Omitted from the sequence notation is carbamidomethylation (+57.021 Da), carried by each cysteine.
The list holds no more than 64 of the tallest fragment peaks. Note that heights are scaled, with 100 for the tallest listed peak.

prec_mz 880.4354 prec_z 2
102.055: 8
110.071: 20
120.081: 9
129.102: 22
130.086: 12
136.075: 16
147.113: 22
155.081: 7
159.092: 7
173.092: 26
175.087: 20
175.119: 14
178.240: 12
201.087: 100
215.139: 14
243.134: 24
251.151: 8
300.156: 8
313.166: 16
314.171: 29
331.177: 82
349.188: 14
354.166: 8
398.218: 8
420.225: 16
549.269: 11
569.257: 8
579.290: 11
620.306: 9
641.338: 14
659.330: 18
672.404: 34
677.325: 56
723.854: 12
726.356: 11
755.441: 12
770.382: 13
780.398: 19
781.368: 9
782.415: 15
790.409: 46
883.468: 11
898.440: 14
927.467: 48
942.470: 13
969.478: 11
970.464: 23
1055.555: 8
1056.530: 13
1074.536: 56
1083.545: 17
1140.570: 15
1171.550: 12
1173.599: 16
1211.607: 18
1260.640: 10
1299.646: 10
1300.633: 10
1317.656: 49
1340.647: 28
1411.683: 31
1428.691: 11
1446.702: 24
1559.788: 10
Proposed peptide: AELEGSVFHLGAEAW[Oxidation]K (0.90)
Mods: oxidation on W15; Precursor mass error: -0.8 ppm; Bond coverage: 14 of 15; Protein match: Triosephosphate isomerase (tpiA, A0A2M8TS90); Species: Prevotella intermedia; Neutral mass: 1758.856 Da; Stretches of unproven order: A1-E2
Assignments:
m/z 102.055: imm E
m/z 110.071: imm H
m/z 120.081: imm F
m/z 129.102: y1-H2O
m/z 130.086: y1-NH3
m/z 147.113: y1
m/z 159.092: imm W
m/z 173.092: a2
m/z 201.087: b2
m/z 215.139: internal EL-CO
m/z 243.134: internal EL
m/z 251.151: internal HL
m/z 300.156: internal LEG
m/z 314.171: b3
m/z 331.177: y2-H2O
m/z 349.188: y2
m/z 398.218: internal FHL
m/z 420.225: y3
m/z 549.269: y4
m/z 569.257: b6-H2O
m/z 620.306: y5
m/z 659.330: y12²⁺
m/z 677.325: y6
m/z 723.854: y13²⁺
m/z 780.398: y14²⁺
m/z 790.409: y7
m/z 927.467: y8
m/z 942.470: a9
m/z 970.464: b9
m/z 1055.555: a10
m/z 1056.530: y9-H2O
m/z 1074.536: y9
m/z 1083.545: b10
m/z 1140.570: b11
m/z 1173.599: y10
m/z 1211.607: b12
m/z 1260.640: y11
m/z 1299.646: y12-H2O
m/z 1300.633: y12-NH3
m/z 1317.656: y12
m/z 1340.647: b13
m/z 1411.683: b14
m/z 1428.691: y13-H2O
m/z 1446.702: y13
m/z 1559.788: y14

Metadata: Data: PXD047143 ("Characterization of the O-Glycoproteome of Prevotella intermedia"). The sample derives from Prevotella intermedia ATCC 25611 = DSM 20706. Sample details: strain: ATCC 25611. Peptides were produced with trypsin as the protease. Data were collected with HCD fragmentation on Orbitrap Fusion Lumos.